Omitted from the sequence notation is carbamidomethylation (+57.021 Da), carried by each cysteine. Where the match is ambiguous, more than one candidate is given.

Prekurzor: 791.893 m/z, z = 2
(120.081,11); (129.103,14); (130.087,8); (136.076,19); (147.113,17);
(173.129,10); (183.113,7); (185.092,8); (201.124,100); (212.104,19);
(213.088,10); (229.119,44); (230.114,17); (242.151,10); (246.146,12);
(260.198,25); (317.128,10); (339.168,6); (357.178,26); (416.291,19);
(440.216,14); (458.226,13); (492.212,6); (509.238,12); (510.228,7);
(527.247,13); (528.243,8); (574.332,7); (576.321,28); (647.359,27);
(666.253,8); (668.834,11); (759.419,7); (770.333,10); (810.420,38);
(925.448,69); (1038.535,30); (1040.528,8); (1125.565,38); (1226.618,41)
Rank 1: DLQTSIDYACGVLK
Probability: 0.99
Chemical formula: C68H111N17O24S; Calculated monoisotopic mass: 1581.7709 Da; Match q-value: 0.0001; Residues the ladder does not order: D1-L2, G11-V12
Ions assigned: a2 (201.124), y8 (925.448), b2 (229.119), y11 (1226.618), y7 (810.420), y10 (1125.565), y9 (1038.535), y5 (576.321), y6 (647.359), b3 (357.178), y2 (260.198), int(QT-H2O) (212.104), y4 (416.291), imm. Y (136.076), int(QT) (230.114), y1 (147.113), b4-H2O (440.216), y1-H2O (129.103), b4 (458.226), b5-H2O (527.247), y12-H2O++ (668.834), int(CGV) (317.128), int(LQ) (242.151), y1-NH3 (130.087), b3-H2O (339.168)

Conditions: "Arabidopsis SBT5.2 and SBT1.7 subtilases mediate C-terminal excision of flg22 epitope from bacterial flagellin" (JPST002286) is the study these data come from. The sample: organism: Arabidopsis thaliana; strain: Columbia; material: submerged culture medium; genotype: wild type; medium: B5 liquid medium with 1% sucrose; extract: Lys-C/trypsin digest. Peptides were produced with trypsin as the protease. For these measurements the instrument was Q Exactive and fragmentation was done by HCD.